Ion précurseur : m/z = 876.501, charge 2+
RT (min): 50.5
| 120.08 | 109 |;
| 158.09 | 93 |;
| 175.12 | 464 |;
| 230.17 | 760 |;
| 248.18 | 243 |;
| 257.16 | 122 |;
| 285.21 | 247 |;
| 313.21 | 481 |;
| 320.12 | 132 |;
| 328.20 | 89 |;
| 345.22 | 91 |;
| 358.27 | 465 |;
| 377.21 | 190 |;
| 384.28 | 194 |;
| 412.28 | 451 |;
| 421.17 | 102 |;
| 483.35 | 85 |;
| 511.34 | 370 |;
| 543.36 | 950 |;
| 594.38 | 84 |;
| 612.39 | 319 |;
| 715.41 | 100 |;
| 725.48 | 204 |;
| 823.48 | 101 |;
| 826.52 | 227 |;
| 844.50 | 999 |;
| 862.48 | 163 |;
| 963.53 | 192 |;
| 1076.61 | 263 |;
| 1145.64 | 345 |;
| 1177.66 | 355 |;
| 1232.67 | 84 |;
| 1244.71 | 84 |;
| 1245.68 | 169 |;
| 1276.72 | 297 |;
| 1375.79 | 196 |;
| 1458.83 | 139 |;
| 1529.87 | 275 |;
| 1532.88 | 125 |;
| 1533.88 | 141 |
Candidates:
* [TMT6plex]-M[Oxidation]VVTLTFGDVVAVR (0.99)
Modified residues: a TMT 6/10/11-plex tag on the N-terminus and oxidation on M1
Formula: C76[13C]4H135N18[15N]O22S
Monoisotopic mass: 1750.9854 Da
Share of listed intensity explained: 73%
From protein: Fatty acid-binding protein, brain (Fabp7, P55051)
Position in protein: 114-127
Order not fixed by the main ion series: G8-D9, A12-V13
Explained peaks:
mz,ion
844.50,precursor-CH4SO²⁺
543.36,y5
230.17,tag ion
175.12,y1
412.28,b2-CH4SO
511.34,b3-CH4SO
1177.66,y11
1145.64,b9-CH4SO
612.39,b4-CH4SO
1276.72,y12
1076.61,y10
826.52,b6-CH4SO
725.48,b5-CH4SO
1375.79,y13
963.53,y9
377.21,b1
862.48,y8
320.12,int(FGD)
257.16,y2-NH3
120.08,imm F
421.17,int(TFGD)
715.41,y7
158.09,y1-NH3
345.22,y3
328.20,y3-NH3
1244.71,b10-CH4SO

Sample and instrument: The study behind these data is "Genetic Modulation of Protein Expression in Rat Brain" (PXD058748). The origin of the sample is Rattus norvegicus. Conditions of this sample: material: whole brain. The sample was digested using trypsin. Data were collected with HCD fragmentation on Orbitrap Fusion.